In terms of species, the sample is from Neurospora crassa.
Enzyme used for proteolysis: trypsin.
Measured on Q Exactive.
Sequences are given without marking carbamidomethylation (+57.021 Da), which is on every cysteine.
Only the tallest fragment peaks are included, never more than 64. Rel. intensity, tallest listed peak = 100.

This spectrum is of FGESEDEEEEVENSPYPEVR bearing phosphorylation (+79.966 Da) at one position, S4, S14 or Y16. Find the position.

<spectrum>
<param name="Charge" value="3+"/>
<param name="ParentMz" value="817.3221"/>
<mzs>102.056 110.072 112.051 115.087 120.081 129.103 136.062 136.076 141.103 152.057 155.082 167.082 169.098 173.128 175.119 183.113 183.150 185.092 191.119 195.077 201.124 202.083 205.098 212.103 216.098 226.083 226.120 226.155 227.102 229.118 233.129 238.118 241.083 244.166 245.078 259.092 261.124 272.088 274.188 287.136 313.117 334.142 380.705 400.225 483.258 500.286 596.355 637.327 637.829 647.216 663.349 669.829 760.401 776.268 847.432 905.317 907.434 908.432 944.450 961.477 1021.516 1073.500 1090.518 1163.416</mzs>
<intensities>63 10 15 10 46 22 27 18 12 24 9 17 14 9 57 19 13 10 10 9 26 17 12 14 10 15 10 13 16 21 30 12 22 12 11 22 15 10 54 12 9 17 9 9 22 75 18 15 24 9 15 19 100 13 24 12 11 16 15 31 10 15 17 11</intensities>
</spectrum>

The observation of y7 at 847.432, y8 at 961.477 and y9 at 1090.518 is consistent with S4 and inconsistent with S14. y6 at 760.401, y7 at 847.432 and y8 at 961.477 can be matched with the modification on S4, but not with it on Y16. Modification site S4, peptide FGES(ph)EDEEEEVENSPYPEVR.

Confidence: 99%
Explained peaks: {"102.056": "immonium E", "120.081": "immonium F", "136.076": "immonium Y", "167.082": "SP-H2O internal", "175.119": "y1", "185.092": "SP internal", "201.124": "EV-CO internal", "202.083": "NS internal", "205.098": "b2", "227.102": "PE internal", "229.118": "EV internal", "233.129": "PY-CO internal", "241.083": "EE-H2O internal", "245.078": "ED internal", "259.092": "EE internal", "261.124": "PY internal", "274.188": "y2", "334.142": "b3", "380.705": "y6++", "483.258": "y4-NH3", "500.286": "y4", "663.349": "y5", "760.401": "y6", "776.268": "b7-H3PO4", "847.432": "y7", "905.317": "b8-H3PO4", "944.450": "y8-NH3", "961.477": "y8", "1073.500": "y9-NH3", "1090.518": "y9", "1163.416": "b10-H3PO4"}